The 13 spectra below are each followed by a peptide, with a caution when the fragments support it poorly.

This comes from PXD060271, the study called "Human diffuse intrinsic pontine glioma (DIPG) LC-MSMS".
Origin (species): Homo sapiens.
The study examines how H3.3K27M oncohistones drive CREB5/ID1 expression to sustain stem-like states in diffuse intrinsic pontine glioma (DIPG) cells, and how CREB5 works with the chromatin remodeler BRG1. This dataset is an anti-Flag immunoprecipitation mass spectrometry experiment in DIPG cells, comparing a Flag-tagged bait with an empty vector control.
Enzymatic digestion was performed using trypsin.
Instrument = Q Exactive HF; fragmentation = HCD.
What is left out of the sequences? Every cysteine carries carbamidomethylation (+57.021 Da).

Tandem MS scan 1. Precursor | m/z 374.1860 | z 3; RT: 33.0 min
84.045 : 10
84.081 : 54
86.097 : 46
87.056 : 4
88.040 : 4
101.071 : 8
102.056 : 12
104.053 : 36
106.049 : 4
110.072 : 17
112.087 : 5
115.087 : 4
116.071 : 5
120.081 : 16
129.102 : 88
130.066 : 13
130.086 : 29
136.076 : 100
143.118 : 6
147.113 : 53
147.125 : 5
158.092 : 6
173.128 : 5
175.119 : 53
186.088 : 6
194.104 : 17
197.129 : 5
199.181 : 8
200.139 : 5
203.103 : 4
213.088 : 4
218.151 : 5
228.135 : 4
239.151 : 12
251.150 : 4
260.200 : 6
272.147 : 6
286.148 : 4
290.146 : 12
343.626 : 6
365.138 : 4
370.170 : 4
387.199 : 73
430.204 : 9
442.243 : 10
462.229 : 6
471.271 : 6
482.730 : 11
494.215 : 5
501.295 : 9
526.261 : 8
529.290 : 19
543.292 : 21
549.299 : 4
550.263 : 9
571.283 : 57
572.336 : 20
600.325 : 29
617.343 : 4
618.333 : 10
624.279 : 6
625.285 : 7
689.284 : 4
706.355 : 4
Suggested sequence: not identified

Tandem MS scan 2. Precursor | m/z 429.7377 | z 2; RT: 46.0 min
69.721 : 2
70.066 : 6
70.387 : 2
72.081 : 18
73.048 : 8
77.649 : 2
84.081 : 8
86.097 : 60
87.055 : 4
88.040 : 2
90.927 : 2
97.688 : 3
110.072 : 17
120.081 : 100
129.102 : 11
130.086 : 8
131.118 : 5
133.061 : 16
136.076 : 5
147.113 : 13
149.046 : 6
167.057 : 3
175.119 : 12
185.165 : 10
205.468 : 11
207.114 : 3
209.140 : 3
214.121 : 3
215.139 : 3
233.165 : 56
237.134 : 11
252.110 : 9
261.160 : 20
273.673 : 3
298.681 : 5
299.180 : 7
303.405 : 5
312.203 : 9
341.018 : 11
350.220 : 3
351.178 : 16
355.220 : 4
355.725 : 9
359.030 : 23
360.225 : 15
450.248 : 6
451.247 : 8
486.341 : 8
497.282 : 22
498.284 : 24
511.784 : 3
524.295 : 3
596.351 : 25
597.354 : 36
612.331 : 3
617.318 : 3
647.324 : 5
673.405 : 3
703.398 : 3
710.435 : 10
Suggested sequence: unassigned

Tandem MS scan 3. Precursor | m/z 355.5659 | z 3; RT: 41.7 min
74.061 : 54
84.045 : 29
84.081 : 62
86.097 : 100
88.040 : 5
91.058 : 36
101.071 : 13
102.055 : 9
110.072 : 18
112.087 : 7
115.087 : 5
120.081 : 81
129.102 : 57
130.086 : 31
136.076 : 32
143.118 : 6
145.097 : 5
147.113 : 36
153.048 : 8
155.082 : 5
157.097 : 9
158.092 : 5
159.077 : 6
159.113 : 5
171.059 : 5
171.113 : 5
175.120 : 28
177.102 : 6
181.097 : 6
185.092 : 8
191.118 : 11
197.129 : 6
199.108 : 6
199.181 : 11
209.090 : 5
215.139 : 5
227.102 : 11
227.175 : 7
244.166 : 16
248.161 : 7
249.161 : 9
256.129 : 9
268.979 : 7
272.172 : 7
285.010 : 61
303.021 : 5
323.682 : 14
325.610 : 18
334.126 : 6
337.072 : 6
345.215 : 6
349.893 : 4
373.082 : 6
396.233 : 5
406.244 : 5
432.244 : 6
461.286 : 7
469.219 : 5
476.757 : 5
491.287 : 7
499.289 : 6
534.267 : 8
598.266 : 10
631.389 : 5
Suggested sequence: unidentified

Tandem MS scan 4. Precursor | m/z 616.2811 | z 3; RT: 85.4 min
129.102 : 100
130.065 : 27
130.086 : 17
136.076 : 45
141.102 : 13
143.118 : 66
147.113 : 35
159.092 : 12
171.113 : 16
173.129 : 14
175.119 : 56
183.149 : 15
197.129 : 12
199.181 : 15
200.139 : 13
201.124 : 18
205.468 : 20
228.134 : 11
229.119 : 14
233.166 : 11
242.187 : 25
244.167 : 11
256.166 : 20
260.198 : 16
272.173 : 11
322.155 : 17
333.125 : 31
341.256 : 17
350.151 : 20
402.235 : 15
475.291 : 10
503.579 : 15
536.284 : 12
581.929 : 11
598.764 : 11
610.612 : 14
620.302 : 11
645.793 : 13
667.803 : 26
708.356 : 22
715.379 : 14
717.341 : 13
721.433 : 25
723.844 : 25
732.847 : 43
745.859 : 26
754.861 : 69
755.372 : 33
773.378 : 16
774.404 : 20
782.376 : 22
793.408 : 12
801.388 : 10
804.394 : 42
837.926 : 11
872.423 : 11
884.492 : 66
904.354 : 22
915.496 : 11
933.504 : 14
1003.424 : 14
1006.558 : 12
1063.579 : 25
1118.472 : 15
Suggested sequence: not identified

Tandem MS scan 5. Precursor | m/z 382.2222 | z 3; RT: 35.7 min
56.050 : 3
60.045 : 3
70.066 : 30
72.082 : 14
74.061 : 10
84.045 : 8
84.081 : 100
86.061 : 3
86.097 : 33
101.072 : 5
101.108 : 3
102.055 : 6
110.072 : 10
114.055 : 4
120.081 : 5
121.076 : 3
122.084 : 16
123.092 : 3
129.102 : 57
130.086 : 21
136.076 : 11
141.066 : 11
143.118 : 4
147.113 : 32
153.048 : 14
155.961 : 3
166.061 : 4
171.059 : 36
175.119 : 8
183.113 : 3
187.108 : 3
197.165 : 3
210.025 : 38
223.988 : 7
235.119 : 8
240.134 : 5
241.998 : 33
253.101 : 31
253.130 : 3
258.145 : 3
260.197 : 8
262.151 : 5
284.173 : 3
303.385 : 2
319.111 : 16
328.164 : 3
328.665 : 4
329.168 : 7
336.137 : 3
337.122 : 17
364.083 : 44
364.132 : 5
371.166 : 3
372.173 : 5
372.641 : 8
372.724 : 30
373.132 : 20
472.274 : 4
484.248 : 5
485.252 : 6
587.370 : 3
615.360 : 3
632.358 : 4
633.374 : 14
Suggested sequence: no reliable match

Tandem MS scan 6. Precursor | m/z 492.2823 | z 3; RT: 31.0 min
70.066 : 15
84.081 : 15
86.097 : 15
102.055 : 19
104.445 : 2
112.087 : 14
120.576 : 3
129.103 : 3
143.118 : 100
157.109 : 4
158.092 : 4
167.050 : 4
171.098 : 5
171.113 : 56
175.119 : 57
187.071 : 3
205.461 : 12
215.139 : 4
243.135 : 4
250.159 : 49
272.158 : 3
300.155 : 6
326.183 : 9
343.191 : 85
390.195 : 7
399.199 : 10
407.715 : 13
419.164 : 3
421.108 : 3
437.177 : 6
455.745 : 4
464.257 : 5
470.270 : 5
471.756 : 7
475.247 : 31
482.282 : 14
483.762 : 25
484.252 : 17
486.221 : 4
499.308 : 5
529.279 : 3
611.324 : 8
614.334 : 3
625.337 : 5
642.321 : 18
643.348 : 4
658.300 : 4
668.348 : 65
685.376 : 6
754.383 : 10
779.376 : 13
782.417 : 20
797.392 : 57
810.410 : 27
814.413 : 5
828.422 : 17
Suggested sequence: unassigned

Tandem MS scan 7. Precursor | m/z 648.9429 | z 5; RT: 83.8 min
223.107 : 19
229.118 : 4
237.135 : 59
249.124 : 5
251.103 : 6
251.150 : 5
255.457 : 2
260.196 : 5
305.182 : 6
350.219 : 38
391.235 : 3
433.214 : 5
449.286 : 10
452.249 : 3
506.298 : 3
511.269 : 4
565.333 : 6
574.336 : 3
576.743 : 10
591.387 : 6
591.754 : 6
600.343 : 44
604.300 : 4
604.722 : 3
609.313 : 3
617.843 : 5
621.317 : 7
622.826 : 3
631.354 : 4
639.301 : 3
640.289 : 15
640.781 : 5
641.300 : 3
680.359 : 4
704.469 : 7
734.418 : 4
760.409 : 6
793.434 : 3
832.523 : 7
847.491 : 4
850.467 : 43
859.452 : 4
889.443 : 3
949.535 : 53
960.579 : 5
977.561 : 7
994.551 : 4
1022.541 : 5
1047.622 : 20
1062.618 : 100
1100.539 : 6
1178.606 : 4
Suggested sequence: not identified

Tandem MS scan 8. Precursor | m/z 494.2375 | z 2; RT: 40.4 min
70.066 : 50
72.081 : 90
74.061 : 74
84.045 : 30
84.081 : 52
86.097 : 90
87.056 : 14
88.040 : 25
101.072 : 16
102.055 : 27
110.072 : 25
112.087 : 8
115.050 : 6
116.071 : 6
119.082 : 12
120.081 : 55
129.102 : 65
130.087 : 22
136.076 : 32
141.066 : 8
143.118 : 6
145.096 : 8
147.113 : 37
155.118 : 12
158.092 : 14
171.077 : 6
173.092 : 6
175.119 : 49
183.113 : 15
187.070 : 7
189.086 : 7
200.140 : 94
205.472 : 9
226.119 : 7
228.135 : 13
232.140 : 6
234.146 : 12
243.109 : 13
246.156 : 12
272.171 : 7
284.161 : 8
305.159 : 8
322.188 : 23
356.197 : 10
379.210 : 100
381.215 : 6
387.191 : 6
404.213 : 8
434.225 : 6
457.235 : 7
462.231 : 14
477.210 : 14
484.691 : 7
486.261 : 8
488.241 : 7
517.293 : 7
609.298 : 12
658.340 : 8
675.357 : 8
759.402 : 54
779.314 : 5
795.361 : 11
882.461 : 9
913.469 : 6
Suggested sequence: no reliable match

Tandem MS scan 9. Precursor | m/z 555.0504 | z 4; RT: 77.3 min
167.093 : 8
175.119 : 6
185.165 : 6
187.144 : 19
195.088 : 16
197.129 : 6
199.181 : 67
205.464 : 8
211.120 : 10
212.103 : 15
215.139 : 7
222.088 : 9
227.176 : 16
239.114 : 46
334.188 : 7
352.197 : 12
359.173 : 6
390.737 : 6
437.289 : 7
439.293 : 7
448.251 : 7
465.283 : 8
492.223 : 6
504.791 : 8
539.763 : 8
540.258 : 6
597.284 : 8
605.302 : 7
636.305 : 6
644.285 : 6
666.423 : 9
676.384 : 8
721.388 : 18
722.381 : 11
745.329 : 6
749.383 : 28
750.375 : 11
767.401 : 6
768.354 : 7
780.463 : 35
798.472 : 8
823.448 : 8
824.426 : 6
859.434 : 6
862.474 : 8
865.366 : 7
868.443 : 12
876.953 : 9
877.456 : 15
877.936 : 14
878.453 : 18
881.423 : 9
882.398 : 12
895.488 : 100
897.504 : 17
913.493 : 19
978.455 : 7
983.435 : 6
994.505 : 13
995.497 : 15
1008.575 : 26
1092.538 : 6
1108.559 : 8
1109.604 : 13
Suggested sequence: unidentified

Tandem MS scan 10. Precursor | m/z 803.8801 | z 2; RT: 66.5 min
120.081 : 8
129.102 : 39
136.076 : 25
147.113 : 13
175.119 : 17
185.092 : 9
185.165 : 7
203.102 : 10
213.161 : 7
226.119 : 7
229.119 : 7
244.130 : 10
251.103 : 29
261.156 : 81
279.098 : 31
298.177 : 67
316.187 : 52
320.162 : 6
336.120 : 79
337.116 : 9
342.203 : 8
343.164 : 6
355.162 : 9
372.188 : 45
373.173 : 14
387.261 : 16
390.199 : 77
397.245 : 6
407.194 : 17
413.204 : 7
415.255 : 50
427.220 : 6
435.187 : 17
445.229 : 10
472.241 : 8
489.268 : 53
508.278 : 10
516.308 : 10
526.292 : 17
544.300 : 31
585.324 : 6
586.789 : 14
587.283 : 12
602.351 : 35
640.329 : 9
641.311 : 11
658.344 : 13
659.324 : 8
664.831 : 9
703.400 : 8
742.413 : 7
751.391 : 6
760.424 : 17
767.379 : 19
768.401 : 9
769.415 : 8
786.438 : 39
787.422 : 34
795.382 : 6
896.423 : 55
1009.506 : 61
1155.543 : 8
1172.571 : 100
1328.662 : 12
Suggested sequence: none found

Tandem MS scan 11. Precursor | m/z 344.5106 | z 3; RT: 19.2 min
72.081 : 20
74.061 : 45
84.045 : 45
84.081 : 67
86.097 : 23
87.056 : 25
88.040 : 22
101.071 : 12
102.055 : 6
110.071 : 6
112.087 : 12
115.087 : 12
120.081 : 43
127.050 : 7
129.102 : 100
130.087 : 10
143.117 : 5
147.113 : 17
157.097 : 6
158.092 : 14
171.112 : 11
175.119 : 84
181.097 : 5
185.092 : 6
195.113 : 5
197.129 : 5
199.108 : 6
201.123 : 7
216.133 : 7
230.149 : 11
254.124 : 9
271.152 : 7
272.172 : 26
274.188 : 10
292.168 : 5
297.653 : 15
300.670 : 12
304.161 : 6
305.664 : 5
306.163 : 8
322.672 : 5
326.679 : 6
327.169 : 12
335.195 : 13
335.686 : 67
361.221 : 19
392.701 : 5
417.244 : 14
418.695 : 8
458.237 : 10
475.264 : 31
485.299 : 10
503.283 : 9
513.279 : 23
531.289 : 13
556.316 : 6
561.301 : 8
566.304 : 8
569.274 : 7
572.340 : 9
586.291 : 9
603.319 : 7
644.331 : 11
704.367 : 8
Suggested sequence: no confident match

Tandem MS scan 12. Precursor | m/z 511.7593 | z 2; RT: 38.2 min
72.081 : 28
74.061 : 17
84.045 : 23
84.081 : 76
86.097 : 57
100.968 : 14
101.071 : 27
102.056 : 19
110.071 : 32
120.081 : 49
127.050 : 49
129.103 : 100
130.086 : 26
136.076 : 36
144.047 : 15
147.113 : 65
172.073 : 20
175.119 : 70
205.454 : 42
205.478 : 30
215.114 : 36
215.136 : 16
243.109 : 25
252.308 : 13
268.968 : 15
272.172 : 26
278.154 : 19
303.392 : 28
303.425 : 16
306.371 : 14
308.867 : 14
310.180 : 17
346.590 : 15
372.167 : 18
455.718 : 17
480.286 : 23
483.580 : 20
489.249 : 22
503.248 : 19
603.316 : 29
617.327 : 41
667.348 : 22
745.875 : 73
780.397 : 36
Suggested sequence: unidentified

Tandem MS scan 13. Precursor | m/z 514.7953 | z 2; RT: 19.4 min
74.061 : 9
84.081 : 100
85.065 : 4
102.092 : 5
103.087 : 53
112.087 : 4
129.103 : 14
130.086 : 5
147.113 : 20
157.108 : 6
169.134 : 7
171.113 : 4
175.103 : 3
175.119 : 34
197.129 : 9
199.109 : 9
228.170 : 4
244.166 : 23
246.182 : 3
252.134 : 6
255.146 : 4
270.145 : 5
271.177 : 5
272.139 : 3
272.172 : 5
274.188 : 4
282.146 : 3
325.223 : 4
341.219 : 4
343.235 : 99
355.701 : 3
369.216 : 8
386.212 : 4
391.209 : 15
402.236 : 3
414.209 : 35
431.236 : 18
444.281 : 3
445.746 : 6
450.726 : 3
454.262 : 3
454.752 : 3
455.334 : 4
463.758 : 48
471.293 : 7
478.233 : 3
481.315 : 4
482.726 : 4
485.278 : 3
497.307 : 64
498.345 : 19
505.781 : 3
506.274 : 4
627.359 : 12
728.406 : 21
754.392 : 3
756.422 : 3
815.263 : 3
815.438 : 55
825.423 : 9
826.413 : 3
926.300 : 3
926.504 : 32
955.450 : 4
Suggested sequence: no peptide assigned